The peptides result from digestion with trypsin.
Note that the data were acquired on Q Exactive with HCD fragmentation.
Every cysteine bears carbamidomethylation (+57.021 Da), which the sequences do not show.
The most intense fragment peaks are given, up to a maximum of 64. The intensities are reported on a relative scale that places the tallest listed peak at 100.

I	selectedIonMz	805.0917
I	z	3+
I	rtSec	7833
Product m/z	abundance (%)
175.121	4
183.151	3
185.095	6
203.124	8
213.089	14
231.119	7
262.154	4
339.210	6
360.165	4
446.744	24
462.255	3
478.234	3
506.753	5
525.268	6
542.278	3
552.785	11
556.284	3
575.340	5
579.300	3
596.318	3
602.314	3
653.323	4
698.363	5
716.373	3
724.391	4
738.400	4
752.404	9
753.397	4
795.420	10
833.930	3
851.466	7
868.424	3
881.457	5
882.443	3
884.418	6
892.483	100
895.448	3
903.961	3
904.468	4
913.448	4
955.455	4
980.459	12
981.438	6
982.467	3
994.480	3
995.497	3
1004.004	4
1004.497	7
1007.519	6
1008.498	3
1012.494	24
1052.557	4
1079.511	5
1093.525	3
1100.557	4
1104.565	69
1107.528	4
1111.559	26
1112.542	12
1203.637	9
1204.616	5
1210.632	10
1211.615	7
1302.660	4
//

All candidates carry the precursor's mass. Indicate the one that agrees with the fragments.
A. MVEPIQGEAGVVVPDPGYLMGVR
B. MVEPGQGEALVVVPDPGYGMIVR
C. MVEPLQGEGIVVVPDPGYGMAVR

The answer is A, MVEPIQGEAGVVVPDPGYLMGVR. b and y ions matched in the spectrum: 19 for A, 15 for B and 5 for C.

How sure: 99%
Ions assigned:
175.121,y1
185.095,int(PD-CO)
203.124,a2
213.089,int(PD)
231.119,b2
339.210,int(PIQ)
360.165,b3
446.744,y8²⁺
462.255,y4
552.785,y10²⁺
575.340,y5
602.314,y11²⁺
698.363,b6
738.400,y6
795.420,y7
884.418,b8
892.483,y8
955.455,b9
994.480,b10-H2O
1007.519,y9
1012.494,b10
1104.565,y10
1111.559,b11
1203.637,y11
1210.632,b12